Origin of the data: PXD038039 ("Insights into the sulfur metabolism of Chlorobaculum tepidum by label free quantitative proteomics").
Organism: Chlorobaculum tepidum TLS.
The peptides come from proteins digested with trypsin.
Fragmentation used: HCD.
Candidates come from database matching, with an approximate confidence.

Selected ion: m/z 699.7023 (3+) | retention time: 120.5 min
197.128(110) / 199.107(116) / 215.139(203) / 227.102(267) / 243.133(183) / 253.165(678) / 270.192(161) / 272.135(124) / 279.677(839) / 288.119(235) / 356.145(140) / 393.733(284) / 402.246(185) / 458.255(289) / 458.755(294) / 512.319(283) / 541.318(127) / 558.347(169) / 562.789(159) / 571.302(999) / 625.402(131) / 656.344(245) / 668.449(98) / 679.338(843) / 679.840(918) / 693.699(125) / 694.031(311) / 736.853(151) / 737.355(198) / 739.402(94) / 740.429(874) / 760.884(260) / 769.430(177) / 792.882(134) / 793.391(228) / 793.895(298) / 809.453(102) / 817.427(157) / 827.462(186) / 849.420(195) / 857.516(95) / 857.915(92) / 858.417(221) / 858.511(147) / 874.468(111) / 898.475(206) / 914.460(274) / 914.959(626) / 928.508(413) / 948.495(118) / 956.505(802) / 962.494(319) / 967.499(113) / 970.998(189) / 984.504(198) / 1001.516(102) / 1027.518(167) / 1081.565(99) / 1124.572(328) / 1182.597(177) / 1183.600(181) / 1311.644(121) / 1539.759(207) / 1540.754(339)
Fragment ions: 199.11 -> EP-CO internal; 215.14 -> LE-CO internal; 227.10 -> EP internal; 243.13 -> LE internal; 253.17 -> b2-NH3; 270.19 -> b2; 272.14 -> y2-NH3; 279.68 -> y4++; 356.15 -> EPE internal; 393.73 -> y6++; 402.25 -> y3; 458.26 -> y7++; 458.76 -> y7++ 13C; 512.32 -> b4; 541.32 -> y4-NH3; 558.35 -> y4; 562.79 -> y9-NH3++; 571.30 -> y9++; 625.40 -> b5; 656.34 -> y5-NH3; 679.34 -> y11++; 679.84 -> y11++ 13C; 693.70 -> precursor-H2O+++; 694.03 -> precursor-NH3+++; 736.85 -> y12++; 737.36 -> y12++ 13C; 740.43 -> b6; 769.43 -> y6-NH3; 793.39 -> y13++; 793.90 -> y13++ 13C; 809.45 -> b7-H2O; 827.46 -> b7; 857.92 -> y14++; 898.48 -> y7-NH3; 914.46 -> y15++; 928.51 -> a8; 956.51 -> b8; 1027.52 -> y8-NH3; 1124.57 -> y9-NH3; 1182.60 -> b10; 1183.60 -> b10 13C; 1311.64 -> b11; 1539.76 -> b13; 1540.75 -> b13 13C
Peptide: LRLEIDSEPEELDRINR
Match probability: 99%
Theoretical neutral mass: 2096.0862 Da
Explained intensity: 79%
Bonds covered: 11 of 16
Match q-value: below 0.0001
Source protein: Probable chaperone protein ClpB 2 (clpB2, Q8KA87)
Protein positions: 404-420
Organism: Chlorobaculum tepidum
Observed mass: 2096.085 Da